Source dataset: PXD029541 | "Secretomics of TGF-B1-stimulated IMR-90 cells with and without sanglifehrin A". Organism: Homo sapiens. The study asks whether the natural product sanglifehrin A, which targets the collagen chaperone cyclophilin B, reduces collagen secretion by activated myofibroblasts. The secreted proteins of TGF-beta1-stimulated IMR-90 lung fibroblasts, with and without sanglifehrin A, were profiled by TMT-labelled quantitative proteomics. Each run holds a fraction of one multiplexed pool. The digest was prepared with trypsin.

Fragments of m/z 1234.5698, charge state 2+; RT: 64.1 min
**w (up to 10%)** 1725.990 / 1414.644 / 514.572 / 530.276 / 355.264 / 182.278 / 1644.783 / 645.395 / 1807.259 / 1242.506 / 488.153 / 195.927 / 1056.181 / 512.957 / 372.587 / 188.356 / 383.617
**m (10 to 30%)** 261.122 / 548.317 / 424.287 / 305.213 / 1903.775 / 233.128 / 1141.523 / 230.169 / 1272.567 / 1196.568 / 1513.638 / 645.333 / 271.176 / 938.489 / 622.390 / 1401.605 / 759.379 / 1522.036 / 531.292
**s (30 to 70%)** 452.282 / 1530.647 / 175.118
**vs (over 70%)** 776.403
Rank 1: [TMTpro]-FLGSNDEEMSYDNNPYIR
Assignment confidence: 0.99
Theoretical neutral mass: 2467.1286 Da; Precursor error: -1.5 ppm; Matched intensity: 74%; From protein: Collagen alpha-1(V) chain (COL5A1, P20908); Residues: 1766-1783; Organism: Homo sapiens; Precursor neutral mass: 2467.125 Da; Order not fixed by the main ion series: S4-D6, Y11-D12, P15-I17
Ions assigned:
- y1, 175.118
- int(PY-CO), 233.128
- int(PY), 261.122
- y2-NH3, 271.176
- tag ion, 305.213
- a1, 424.287
- b1, 452.282
- y4-NH3, 531.292
- y4, 548.317
- b3, 622.390
- y5-NH3, 645.333
- y6-NH3, 759.379
- y6, 776.403
- b6, 938.489
- y9, 1141.523
- b8, 1196.568
- y10, 1272.567
- y11, 1401.605
- b10, 1414.644
- y12, 1530.647
- y16, 1903.775